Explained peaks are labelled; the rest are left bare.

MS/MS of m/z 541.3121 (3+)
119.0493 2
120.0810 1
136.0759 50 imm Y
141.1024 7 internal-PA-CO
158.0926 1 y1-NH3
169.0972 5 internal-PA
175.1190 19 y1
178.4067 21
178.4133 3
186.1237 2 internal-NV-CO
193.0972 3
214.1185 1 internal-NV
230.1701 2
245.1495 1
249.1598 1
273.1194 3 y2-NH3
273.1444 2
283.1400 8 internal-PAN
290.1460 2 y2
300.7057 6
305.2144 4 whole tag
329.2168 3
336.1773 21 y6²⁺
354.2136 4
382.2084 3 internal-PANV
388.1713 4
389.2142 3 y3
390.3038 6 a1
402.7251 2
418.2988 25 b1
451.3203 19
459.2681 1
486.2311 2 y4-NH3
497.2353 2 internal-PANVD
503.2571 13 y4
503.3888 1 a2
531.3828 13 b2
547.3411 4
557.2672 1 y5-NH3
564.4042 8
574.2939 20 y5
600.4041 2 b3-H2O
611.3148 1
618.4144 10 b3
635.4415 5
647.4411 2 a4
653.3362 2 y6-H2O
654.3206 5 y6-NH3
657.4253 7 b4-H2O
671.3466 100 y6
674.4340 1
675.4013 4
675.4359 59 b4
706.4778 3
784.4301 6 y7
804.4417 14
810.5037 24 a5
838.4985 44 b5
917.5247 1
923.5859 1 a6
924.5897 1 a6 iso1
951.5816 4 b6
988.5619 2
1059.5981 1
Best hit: [+304.2071]-LLSGYLPANVDR [high]
Modified residues: a TMTpro tag on the N-terminus
Formula: C67[13C]7H121N17[15N]2O21
Theoretical neutral mass: 1620.9160 Da
Mass error: -0.9 ppm
Share of listed intensity explained: 80%
Bonds covered: 11 of 11
Protein match: TBC1 domain family member 22A (TBC1D22A, Q8WUA7)
Residues: 234-245
Observed mass: 1620.914 Da

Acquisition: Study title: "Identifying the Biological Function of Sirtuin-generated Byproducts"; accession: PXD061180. This sample is of Homo sapiens origin. The sample: strain: HCT116; material: cell lysate; extract: soluble fraction after 48-58 °C heat gradient; multiplexed treatments: water control, O-acetyl-ADP-ribose, ADP-ribose, nicotinamide, NAD, AMP (1 mM each). Enzyme: trypsin. MS instrument: Orbitrap Fusion Lumos | fragmentation: HCD.